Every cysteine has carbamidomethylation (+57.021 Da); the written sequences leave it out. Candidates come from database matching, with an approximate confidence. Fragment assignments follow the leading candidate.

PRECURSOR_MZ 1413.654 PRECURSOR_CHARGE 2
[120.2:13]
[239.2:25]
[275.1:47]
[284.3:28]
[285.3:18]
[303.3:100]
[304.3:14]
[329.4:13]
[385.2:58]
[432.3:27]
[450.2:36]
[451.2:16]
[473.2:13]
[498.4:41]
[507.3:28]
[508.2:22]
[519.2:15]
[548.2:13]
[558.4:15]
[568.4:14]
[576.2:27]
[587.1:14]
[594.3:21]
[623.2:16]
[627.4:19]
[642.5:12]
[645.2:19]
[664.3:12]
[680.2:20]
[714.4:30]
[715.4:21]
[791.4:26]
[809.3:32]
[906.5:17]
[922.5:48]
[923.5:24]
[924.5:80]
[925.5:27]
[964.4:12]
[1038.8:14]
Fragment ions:
mz,ion
284.3,y2
385.2,y3
498.4,y4
627.4,y5
714.4,y6
924.5,y8
303.3,b2
450.2,b3
507.3,b4
594.3,b5
809.3,b7
922.5,b8
906.5,y8-H2O
432.3,b3-H2O
664.3,b6-NH3
791.4,b7-H2O
275.1,a2
120.2,imm. F
923.5,b8 isotope
925.5,y8 isotope
Match: (+26)-EFFGSSQLSQFM(ox)DQNNPLSEITHK [probable, 90%]
Matched intensity: 68%
Bonds covered: 12 of 23
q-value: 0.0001
Precursor neutral mass: 2825.293 Da

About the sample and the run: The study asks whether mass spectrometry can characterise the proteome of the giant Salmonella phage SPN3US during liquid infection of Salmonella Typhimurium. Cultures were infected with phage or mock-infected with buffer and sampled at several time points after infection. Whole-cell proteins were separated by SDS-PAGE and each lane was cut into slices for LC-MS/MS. Sample conditions: organism: Salmonella enterica serovar Typhimurium; material: cells; medium: M9CA medium with glucose. For digestion, trypsin was used. MS/MS acquired on Orbitrap Fusion Lumos. MS2 resolution: low (0.5 m/z tolerance).